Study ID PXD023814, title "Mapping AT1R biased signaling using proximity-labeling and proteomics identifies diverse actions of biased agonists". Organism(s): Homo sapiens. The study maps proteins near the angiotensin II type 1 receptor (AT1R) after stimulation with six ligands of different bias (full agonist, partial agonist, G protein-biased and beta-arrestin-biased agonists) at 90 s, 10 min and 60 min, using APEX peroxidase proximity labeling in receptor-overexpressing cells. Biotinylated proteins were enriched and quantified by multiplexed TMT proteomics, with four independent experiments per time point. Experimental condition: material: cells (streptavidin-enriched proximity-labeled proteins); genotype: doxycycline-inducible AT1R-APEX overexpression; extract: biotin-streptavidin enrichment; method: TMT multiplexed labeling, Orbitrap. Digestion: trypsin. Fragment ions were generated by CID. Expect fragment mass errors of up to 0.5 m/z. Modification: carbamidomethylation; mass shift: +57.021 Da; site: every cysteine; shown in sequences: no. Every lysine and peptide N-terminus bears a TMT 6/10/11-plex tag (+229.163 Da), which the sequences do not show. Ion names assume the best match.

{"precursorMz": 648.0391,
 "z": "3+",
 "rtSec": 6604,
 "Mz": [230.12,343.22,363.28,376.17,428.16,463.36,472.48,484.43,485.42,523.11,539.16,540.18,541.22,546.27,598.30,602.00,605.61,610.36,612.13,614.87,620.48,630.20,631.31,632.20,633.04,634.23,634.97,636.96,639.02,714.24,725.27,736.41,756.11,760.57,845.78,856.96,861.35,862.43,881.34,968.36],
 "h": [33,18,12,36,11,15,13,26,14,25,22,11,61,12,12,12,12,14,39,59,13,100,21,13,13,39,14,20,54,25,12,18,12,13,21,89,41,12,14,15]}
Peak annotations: 230.12 y2 | 343.22 y3 | 541.22 b8(2+) | 612.13 b4 | 614.87 b9(2+) | 634.23 b10-18(2+) | 714.24 y6 | 725.27 b5 | 736.41 b11(2+) | 856.96 b13(2+) | 861.35 y7 | 862.43 y7 isotope | 968.36 b7
Peptide: AVIVIQDIFGWQLPN
Estimated probability: 90%
Chemical formula: C90[13C]4H145N20[15N]O23
Calculated mass: 1941.0927 Da
Mass error: +1.4 ppm
Matched intensity: 45%
Bonds covered: 8 of 14
From protein: Carboxymethylenebutenolidase homolog (CMBL, Q96DG6)
Protein positions: 44-58
Protein's organism: Homo sapiens
Peptide ends: one end was not made by the enzyme